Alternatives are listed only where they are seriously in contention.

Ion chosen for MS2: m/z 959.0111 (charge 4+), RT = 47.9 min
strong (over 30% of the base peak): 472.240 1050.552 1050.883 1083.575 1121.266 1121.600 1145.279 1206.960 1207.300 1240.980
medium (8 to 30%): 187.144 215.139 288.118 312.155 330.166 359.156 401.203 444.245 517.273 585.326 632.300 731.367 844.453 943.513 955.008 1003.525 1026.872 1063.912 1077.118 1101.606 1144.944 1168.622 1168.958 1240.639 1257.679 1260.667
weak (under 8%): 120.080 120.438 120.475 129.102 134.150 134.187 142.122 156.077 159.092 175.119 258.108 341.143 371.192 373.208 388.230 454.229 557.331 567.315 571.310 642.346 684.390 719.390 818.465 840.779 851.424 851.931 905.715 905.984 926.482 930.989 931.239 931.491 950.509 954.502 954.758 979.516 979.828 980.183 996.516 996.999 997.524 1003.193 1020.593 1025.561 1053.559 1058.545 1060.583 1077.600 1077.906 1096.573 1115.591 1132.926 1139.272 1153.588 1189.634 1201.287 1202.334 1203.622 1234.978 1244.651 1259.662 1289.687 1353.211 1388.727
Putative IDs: {"ITDAAIVAAATLSDRYISDRFLPDKAVDLVDEAAAR": 0.99}
Formula: C168H274N46O56
Theoretical neutral mass: 3832.0007 Da
Cleavages seen: 20 of 35
Organism: Akkermansia muciniphila
Observed mass: 3832.015 Da
Peak assignments: imm(F) = 120.080 | y1+ = 175.119 | a2+ = 187.144 | b2+ = 215.139 | int DAA = 258.108 | int TDA = 288.118 | b3-H2O+ = 312.155 | b3+ = 330.166 | int TDAA = 359.156 | int DAAI = 371.192 | a4+ = 373.208 | y4+ = 388.230 | b4+ = 401.203 | a5+ = 444.245 | b5-H2O+ = 454.229 | b5+ = 472.240 | y5+ = 517.273 | a6+ = 557.331 | b6-H2O+ = 567.315 | b6+ = 585.326 | y6+ = 632.300 | b7+ = 684.390 | y7+ = 731.367 | y22+++ = 840.779 | y8+ = 844.453 | y17++ = 943.513 | parent-H2O++++ = 954.502 | parent-NH3++++ = 954.758 | parent-NH3++++ isotope = 955.008 | y26+++ = 979.516 | y27+++ = 1003.193 | y27+++ isotope = 1003.525 | y28+++ = 1026.872 | y29+++ = 1050.552 | y29+++ isotope = 1050.883 | y10+ = 1058.545 | y30+++ = 1083.575 | y31+++ = 1121.266 | y31+++ isotope = 1121.600 | y32+++ = 1144.944 | y32+++ isotope = 1145.279 | y33+++ = 1168.622 | y33+++ isotope = 1168.958 | y34+++ = 1206.960 | y34+++ isotope = 1207.300 | y35+++ = 1240.639 | y35+++ isotope = 1240.980 | y12+ = 1257.679 | y22++ = 1260.667

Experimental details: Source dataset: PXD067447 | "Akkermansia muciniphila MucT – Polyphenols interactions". Taxonomy: Akkermansia muciniphila ATCC BAA-835. Sample conditions: strain: MucT (ATCC BAA-835); material: cells; medium: basal medium; treatment: vehicle control; time: 12 h. Protease: trypsin. The peptide ions were fragmented by HCD; the mass spectrometer was Orbitrap Exploris 480.